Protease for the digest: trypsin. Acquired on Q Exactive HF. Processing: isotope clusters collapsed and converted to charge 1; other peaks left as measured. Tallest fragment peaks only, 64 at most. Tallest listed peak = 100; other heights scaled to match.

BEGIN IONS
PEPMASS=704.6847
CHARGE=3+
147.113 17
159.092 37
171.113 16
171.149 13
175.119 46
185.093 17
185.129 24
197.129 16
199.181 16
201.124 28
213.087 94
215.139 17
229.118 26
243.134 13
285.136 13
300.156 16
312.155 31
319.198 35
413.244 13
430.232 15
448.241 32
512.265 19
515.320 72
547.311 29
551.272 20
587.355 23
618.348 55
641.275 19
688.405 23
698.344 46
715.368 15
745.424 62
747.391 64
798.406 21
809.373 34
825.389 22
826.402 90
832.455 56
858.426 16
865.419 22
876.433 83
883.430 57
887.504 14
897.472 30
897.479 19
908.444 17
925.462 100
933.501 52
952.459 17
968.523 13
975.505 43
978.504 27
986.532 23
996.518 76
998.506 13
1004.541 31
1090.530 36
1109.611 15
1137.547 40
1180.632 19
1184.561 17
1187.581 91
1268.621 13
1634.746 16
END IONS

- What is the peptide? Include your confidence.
  WNIHFQVPDVEEAVETAK (high, 99%)

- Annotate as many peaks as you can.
  y1 147.113
immonium W 159.092
int. AV 171.113
int. PD-CO 185.093
int. VP 197.129
y2-NH3 201.124
int. PD 213.087
int. VE 229.118
int. HF 285.136
int. EAV 300.156
int. VPD 312.155
y3 319.198
y4-H2O 430.232
y4 448.241
int. NIHF 512.265
y5 547.311
b4 551.272
y6 618.348
int. PDVEEA 641.275
b5 698.344
y7 747.391
a6 798.406
b6-NH3 809.373
b6 826.402
y8-H2O 858.426
y8 876.433
a7 897.472
b7-NH3 908.444
b7 925.462
y9 975.505
y10 1090.530
b9 1137.547
y11 1187.581